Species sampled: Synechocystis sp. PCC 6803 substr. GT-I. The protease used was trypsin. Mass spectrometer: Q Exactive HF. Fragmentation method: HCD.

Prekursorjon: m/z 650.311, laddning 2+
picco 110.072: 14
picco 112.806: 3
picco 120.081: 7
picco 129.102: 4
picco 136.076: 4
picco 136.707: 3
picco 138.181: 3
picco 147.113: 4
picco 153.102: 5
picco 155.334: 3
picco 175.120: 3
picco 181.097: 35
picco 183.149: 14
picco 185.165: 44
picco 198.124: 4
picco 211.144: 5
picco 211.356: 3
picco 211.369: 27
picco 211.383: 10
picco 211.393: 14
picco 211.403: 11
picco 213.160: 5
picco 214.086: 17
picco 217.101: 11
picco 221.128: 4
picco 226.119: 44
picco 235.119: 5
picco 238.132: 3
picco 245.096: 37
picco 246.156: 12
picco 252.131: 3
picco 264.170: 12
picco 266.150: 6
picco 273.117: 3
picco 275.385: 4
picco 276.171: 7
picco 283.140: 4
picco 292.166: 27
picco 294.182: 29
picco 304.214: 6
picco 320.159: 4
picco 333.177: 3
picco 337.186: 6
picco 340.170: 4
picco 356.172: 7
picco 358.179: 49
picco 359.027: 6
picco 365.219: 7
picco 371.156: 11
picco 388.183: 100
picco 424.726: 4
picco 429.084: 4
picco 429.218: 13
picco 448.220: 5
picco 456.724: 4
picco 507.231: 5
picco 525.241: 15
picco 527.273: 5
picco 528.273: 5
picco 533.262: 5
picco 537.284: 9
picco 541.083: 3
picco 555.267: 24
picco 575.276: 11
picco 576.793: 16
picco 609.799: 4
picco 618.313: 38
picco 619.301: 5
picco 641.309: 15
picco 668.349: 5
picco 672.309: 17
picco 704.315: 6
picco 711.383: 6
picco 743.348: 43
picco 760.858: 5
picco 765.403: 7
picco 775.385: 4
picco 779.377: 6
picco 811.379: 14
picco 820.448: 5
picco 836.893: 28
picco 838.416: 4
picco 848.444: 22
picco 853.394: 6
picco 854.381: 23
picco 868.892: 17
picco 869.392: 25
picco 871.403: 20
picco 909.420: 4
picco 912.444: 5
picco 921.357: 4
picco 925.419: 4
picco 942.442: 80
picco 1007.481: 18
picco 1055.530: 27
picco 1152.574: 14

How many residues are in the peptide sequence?
12 residues in total.

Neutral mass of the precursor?
It comes to 1298.607 Da, via (m/z − 1.00728) × 2.

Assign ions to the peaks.
- 110.072: H immonium
- 120.081: F immonium
- 181.097: b2-CH4SO
- 183.149: PI-CO internal
- 198.124: PQ-CO internal
- 211.144: PI internal
- 217.101: a2
- 226.119: PQ internal
- 235.119: HP internal
- 245.096: b2
- 273.117: y3-H2O
- 283.140: PQG internal
- 294.182: b3-CH4SO
- 340.170: b3-H2O
- 356.172: AFH internal
- 358.179: b3
- 365.219: b4-CH4SO
- 371.156: y4-NH3
- 388.183: y4
- 429.218: b4
- 456.724: b8 2+
- 507.231: y5-H2O
- 525.241: y5
- 528.273: y10 2+
- 576.793: y11 2+
- 618.313: parent-CH4SO 2+
- 641.309: parent-H2O 2+
- 672.309: y6
- 711.383: b7-CH4SO
- 743.348: y7
- 775.385: b7
- 848.444: b8-CH4SO
- 853.394: y8-H2O
- 854.381: y8-NH3
- 871.403: y8
- 912.444: b8
- 925.419: y9-NH3
- 942.442: y9
- 1055.530: y10
- 1152.574: y11

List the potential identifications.
M(ox)PIAQAFHPQGS
Posterior probability: 99%

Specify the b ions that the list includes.
b2, b3, b4, b7 and b8.

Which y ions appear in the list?
y4, y5, y6, y7, y8, y9, y10 and y11.